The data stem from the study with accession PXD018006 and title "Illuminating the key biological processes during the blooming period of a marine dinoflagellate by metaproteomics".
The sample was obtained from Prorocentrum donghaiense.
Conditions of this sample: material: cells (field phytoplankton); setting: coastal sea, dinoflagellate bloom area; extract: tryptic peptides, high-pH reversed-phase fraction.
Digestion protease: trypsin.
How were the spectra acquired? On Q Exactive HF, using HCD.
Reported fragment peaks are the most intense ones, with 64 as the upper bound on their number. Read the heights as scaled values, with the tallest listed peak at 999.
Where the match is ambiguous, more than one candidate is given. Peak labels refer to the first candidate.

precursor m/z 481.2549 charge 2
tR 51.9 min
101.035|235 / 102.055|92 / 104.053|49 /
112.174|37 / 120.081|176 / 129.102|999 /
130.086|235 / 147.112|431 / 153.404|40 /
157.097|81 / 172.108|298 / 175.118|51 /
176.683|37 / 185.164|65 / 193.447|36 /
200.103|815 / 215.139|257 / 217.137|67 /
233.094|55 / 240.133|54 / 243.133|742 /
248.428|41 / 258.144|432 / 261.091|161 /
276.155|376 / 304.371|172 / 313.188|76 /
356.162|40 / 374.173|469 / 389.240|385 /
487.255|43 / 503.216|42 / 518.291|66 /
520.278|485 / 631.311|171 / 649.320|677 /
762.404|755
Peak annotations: 147.112 (y1) | 276.155 (y2) | 389.240 (y3) | 520.278 (y4) | 649.320 (y5) | 762.404 (y6) | 101.035 (b1) | 200.103 (b2) | 313.188 (b3) | 129.102 (y1-18) | 130.086 (y1-17) | 258.144 (y2-18) | 631.311 (y5-18) | 172.108 (a2) | 215.139 (int. IE-28) | 233.094 (int. EM-28) | 243.133 (int. IE) | 261.091 (int. EM) | 356.162 (int. IEM-18) | 374.173 (int. IEM) | 487.255 (int. IEML) | 503.216 (int. EMLE) | 102.055 (imm. E) | 104.053 (imm. M)
Top candidate: [Carbamyl]-GVIEMLEK
Match probability: 90%
Not ruled out: nothing close
Molecular formula: C41H72N10O14S; Mass error: +0.2 ppm; Matched intensity: 90%; From protein: Uncharacterized protein (PCOR1329_LOCUS75424, A0ABN9XDU6); Neutral mass: 960.495 Da; Residues whose order the peaks leave open: none